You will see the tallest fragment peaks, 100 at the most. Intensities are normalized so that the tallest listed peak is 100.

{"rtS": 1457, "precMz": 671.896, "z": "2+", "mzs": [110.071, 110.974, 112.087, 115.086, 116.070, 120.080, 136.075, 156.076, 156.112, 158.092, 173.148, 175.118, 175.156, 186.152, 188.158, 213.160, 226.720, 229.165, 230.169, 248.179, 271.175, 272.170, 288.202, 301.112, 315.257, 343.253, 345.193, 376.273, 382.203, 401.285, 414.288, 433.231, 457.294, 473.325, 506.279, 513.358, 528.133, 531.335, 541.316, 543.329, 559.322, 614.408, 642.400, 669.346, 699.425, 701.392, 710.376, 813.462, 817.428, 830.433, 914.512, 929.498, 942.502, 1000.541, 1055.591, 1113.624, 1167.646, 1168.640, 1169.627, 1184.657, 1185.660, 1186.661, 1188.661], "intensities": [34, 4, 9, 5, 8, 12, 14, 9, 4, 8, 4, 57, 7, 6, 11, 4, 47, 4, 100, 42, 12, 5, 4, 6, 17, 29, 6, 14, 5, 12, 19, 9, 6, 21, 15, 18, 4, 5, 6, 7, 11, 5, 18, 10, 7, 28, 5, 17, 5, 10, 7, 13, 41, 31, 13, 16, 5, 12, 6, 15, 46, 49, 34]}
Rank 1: (+229.16)-LAVEGNEIIR
Estimated probability: 0.99
PTMs: a TMT 6/10/11-plex tag on the N-terminus
Formula: C56[13C]4H104N15[15N]O18
Calculated monoisotopic mass: 1341.7819 Da
Protein: Ribulose bisphosphate carboxylase large chain (rbcL, O03042)
Location: 437-446
Species: Arabidopsis thaliana
Neutral mass: 1341.777 Da
Order taken from the database: none
Assigned peaks: 112.09 -> immonium R-NH3 | 158.09 -> y1-NH3 | 175.12 -> y1 | 230.17 -> tag ion | 271.18 -> y2-NH3 | 288.20 -> y2 | 301.11 -> EGN internal | 315.26 -> a1 | 343.25 -> b1 | 401.29 -> y3 | 414.29 -> b2 | 513.36 -> b3 | 614.41 -> a4 | 642.40 -> b4 | 699.43 -> b5 | 701.39 -> y6 | 813.46 -> b6 | 830.43 -> y7 | 914.51 -> a7 | 929.50 -> y8 | 942.50 -> b7 | 1000.54 -> y9 | 1055.59 -> b8

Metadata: Source organism: Arabidopsis thaliana. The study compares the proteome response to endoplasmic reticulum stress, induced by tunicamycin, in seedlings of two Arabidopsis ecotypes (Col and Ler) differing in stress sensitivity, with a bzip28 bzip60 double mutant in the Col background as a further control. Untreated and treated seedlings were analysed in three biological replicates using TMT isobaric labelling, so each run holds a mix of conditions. Proteins were subjected to digestion with trypsin. Acquisition details: instrument Q Exactive, fragmentation HCD.